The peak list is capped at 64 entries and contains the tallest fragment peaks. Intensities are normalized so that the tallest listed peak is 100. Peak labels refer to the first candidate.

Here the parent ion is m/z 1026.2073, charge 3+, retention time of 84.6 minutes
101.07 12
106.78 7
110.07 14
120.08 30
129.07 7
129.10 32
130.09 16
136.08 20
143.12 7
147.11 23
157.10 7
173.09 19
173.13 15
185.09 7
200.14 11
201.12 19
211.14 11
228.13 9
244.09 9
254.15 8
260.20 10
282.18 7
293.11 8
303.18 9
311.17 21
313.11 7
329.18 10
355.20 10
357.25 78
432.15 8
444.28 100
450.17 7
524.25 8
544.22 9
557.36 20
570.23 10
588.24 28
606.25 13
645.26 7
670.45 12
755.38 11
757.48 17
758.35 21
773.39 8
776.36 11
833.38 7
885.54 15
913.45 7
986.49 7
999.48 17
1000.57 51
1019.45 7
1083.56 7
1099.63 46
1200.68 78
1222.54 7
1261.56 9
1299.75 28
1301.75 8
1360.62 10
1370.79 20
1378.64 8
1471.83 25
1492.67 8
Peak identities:
Q immonium	101.07
F immonium	120.08
internal GA	129.07
y1-18	129.10
y1-17	130.09
y1	147.11
internal GV	157.10
internal TA	173.09
internal VT-28	173.13
internal SP	185.09
internal VT	201.12
internal PL	211.14
internal GLG	228.13
internal N[Deamidated]Q	244.09
y2	260.20
internal QSL-18	311.17
internal QSL	329.18
y3	357.25
b5-18	432.15
y4	444.28
b5	450.17
y5	557.36
b7-18	588.24
b7	606.25
b8-18	645.26
y6	670.45
y7	757.48
b9-18	758.35
b9	776.36
b10	833.38
y8	885.54
y9	1000.57
b12-18	1019.45
y10	1099.63
y11	1200.68
b15	1222.54
b16-18	1261.56
y12	1299.75
b17-18	1360.62
y13	1370.79
b17	1378.64
y14	1471.83
b19	1492.67
What it could be:
1. GSM[Oxidation]GTGVGLGGFGGAGVGGITAVTVN[Deamidated]QSLLSPLK | 0.98
Precursor error: +2.9 ppm; Intensity explained: 82%; Cleavages seen: 21 of 33; From protein: Keratin, type II cytoskeletal 8 (Krt8, P11679); Residues: 50-83; Residues whose order the peaks leave open: G1-T5, G6-V7, G8-L9, G11-A15, G16-V17

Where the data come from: Taxonomy: Mus musculus. Experimental condition: strain: Fh1fl/fl cell line; material: cells; genotype: wild type (Fh1 floxed); time: 48 hours culture; extract: RIME immunoprecipitation, on-bead tryptic digest. The proteins underwent trypsin digestion. Instrument: Q Exactive HF (fragmentation by HCD).